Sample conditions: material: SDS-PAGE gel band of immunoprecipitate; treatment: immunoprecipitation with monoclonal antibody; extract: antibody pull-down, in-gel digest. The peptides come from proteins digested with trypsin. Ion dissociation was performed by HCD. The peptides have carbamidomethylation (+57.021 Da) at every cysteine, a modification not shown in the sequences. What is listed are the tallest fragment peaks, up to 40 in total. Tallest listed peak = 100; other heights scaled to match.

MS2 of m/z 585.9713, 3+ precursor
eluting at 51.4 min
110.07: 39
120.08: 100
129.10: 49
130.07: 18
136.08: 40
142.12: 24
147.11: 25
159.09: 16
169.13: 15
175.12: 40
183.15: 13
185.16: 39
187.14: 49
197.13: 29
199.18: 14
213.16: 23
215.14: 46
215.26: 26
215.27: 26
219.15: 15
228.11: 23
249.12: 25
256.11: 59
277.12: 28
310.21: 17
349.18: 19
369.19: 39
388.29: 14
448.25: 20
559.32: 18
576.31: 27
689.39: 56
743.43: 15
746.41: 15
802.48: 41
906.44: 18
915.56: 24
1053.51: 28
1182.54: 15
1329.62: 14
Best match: LTLVFEFCDQDLKK (99%)
Modified residues: only the fixed ones | Molecular formula: C80H126N18O24S | Error: +0.4 ppm | Intensity explained: 36% | Bonds covered: 8 of 13 | From protein: Cyclin-dependent kinase 5 (CDK5, Q00535) | Order not fixed by the main ion series: L1-T2, L3-V4, D9-D11, L12-K13
Ion assignments: 120.08 -> F immonium, 129.10 -> y1-18, 147.11 -> y1, 187.14 -> a2, 197.13 -> b2-18, 215.14 -> b2, 310.21 -> b3-18, 388.29 -> y3, 746.41 -> y6, 906.44 -> y7, 1053.51 -> y8, 1182.54 -> y9, 1329.62 -> y10